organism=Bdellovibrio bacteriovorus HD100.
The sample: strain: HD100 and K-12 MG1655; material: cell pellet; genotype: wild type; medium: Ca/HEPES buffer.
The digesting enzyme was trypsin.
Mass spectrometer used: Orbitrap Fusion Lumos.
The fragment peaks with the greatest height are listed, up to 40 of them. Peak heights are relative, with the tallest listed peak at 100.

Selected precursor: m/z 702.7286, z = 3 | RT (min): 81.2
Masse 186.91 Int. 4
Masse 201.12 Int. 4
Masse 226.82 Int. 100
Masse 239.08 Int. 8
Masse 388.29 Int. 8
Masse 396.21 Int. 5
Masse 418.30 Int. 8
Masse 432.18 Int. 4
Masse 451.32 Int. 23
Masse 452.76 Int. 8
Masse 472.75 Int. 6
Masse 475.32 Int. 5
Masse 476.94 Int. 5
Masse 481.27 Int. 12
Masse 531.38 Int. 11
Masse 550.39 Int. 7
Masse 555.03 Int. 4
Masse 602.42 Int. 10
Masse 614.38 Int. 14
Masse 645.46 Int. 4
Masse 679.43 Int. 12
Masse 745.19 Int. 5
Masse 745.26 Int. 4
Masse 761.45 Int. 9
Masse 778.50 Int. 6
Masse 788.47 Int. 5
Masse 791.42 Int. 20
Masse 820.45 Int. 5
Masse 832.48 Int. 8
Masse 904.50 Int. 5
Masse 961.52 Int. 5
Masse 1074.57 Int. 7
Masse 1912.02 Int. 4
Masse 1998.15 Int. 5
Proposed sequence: [TMTpro]-AVDSNIGAEIAFYK[TMTpro]
Match confidence: near certain
Elemental formula: C84[13C]14H154N18[15N]4O28
Theoretical neutral mass: 2105.1654 Da
Cleavages seen: 8 of 13
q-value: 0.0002
Taxon: Bdellovibrio bacteriovorus
Residues whose order the peaks leave open: A1-V2, D3-N5, A8-I10
Annotation: 451.32 y1 | 614.38 y2 | 761.45 y3 | 832.48 y4 | 475.32 b2 | 791.42 b5 | 904.50 b6 | 961.52 b7